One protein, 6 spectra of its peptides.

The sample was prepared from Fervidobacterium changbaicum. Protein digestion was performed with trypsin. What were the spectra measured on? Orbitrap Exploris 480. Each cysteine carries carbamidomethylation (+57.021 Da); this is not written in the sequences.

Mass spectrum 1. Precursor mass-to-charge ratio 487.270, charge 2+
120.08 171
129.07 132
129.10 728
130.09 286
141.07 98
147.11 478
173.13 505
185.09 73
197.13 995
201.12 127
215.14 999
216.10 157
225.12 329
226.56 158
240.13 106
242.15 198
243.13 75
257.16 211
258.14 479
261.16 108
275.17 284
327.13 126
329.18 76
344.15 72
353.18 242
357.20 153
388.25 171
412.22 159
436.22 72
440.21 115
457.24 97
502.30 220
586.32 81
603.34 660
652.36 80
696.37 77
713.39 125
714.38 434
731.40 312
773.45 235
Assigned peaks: y1 +K (147.11), y2 +Q (275.17), y3 +I (388.25), y4 +N (502.30), y5 +T (603.34), y6 +Q (731.40), y1-H2O (129.10), y1-NH3 (130.09), y2-H2O (257.16), y2-NH3 (258.14), y5-NH3 (586.32), y6-H2O (713.39), y6-NH3 (714.38), y6-H2O++ (357.20), b2-H2O (225.12), b3-H2O (353.18), a2 (215.14), int(TN) (216.10), int(LQ) (242.15), int(TNI) (329.18), int(LQTN) (457.24)
Suggested sequence: ELQTNIQK - 99%

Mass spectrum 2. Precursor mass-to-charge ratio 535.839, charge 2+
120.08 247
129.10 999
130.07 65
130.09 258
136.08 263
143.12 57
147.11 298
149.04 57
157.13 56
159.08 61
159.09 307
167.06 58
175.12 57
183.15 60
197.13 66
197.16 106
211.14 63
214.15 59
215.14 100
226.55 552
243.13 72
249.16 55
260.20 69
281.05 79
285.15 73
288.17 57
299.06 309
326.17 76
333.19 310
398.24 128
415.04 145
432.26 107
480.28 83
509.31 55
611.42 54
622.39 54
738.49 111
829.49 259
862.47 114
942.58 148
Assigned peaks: y1 +K (147.11), y2 +W (333.19), y3 +V (432.26), y7 (829.49), y8 +L (942.58), b7 (738.49), y1-H2O (129.10), y1-NH3 (130.09), b5-NH3 (509.31), b6-NH3 (622.39), int(LGN) (285.15), int(LGNL) (398.24), Imm-W (159.09)
Suggested sequence: KLGNLIVWK - 99%

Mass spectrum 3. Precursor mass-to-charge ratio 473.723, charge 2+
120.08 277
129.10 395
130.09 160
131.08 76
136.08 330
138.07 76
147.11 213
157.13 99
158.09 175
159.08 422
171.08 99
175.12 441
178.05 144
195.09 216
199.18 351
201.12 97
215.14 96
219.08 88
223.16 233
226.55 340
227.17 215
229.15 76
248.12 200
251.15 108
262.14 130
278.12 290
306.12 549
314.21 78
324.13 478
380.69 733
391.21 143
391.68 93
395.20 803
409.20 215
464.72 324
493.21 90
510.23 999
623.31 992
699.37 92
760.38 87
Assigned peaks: y1 +R (175.12), y3 +GY (395.20), y4 +D (510.23), y5 +I (623.31), y6++ +H (380.69), y7++ +G (409.20), b3 +EGH (324.13), y1-NH3 (158.09), y4-NH3 (493.21), b3-H2O (306.12), a2 (159.08), p-H2O++ (464.72), int(GH) (195.09), int(HI-CO) (223.16), int(HI) (251.15), Imm-Y (136.08)
Suggested sequence: EGHIDGYR - 99%

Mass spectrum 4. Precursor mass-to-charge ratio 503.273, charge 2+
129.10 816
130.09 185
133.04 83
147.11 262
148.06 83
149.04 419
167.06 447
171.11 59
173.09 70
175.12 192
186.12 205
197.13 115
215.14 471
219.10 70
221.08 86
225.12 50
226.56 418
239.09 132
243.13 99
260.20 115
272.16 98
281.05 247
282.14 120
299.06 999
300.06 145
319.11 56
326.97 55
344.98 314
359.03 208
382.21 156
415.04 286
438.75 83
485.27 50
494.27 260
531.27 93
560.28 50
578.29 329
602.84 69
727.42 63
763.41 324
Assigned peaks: y1 +K (147.11), y2 +I (260.20), y5 +GTC (578.29), y7 +GK (763.41), y7++ (382.21), y8++ +L (438.75), b2 +EL (243.13), b5 +GKG (485.27), y1-H2O (129.10), y1-NH3 (130.09), y5-H2O (560.28), b2-H2O (225.12), b3-H2O (282.14), a2 (215.14), a3 (272.16), p-H2O++ (494.27), Imm-C(cam) (133.04)
Suggested sequence: ELGKGTCIK - 99%

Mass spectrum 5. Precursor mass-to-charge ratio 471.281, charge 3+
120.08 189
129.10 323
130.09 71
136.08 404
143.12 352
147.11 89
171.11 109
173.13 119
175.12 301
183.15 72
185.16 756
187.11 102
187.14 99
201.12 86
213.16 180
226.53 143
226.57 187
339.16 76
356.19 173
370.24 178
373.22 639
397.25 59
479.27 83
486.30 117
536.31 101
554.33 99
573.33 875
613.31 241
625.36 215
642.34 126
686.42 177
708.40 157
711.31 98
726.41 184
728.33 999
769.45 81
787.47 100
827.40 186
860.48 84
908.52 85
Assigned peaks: y1 +R (175.12), y3 +PT (373.22), y3++ (187.11), y4 +I (486.30), y5 +S (573.33), y6 +I (686.42), y7 +T (787.47), b4 (370.24), b6 +PS (554.33), b7 +A (625.36), b8 +T (726.41), y3-NH3 (356.19), y7-H2O (769.45), b3-H2O++ (120.08), b6-H2O (536.31), b8-H2O (708.40), b10-H2O (908.52), int(GI-CO) (143.12), int(GI) (171.11), int(IS-CO) (173.13), int(IS) (201.12)
Suggested sequence: KAGIPSATISIPTR - 99%

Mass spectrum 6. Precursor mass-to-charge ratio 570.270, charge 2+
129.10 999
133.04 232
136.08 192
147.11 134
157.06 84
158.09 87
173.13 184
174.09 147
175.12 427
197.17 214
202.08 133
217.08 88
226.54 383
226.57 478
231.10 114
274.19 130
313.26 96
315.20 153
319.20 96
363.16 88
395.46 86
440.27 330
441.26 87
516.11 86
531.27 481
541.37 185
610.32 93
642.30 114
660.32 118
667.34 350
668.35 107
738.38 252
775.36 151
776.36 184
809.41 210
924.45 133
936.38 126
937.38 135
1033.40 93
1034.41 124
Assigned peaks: y1 +K (147.11), y3 +AT (319.20), y5 +YQ (610.32), y6 +G (667.34), y7 +A (738.38), y8 +A (809.41), y9 +D (924.45), y1-H2O (129.10), Imm-Y (136.08)
Suggested sequence: GGTDAAGYQATK - 99%

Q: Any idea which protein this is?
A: M42 family peptidase (CBS1_07220, A0AAE5XCM4).

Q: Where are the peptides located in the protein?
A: EGHIDGYR (30-37), KLGNLIVWK (40-48), ELQTNIQK (114-121), ELGKGTCIK (238-246), GGTDAAGYQATK (281-292), KAGIPSATISIPTR (292-305).

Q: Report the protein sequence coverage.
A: 18% (59 of 334 residues).